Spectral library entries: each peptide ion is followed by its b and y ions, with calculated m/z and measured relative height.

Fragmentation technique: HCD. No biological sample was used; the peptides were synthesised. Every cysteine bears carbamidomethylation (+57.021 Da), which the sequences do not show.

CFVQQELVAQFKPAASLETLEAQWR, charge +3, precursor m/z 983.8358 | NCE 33
175.119 10 y1
308.106 73 b2
361.198 6 y2
407.175 41 b3
489.257 4 y3
535.233 9 b4
560.294 24 y4
652.336 6 y11++
663.292 4 b5
689.337 10 y5
736.381 7 y13++
792.334 4 b6
800.428 8 y14++
802.421 8 y6
903.468 21 y7
905.419 9 b7
973.510 3 y17++
1004.487 3 b8
1024.020 3 b18++
1032.511 20 y8
1144.108 3 y20++
1145.595 11 y9
1232.627 17 y10
1272.166 4 y22++
1303.664 12 y11
1374.701 8 y12
1471.754 100 y13
1599.849 10 y14
1746.917 6 y15
1874.976 3 y16
1946.013 4 y17

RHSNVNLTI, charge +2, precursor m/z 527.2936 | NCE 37
132.102 17 y1
233.150 38 y2
248.125 32 b4++
294.167 10 b2
297.659 30 b5++
354.680 75 b6++
381.199 6 b3
411.222 14 b7++
461.746 2 b8++
495.242 41 b4
594.311 44 b5
708.354 100 b6
821.438 16 b7
922.485 3 b8

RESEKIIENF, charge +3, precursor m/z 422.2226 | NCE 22
166.086 65 y1
280.129 4 y2
286.151 6 b2
315.664 5 b5++
372.206 27 b6++
373.183 6 b3
428.748 100 b7++
493.269 43 b8++
502.226 13 b4
550.291 39 b9++
630.321 13 b5

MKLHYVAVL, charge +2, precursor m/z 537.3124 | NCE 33
132.102 61 y1
231.170 30 y2
260.143 4 b2
337.178 5 b5++
386.712 25 b6++
422.231 55 b7++
471.765 17 b8++
510.286 12 b4
564.339 6 y5
673.349 14 b5
772.417 23 b6
843.455 100 b7
942.523 30 b8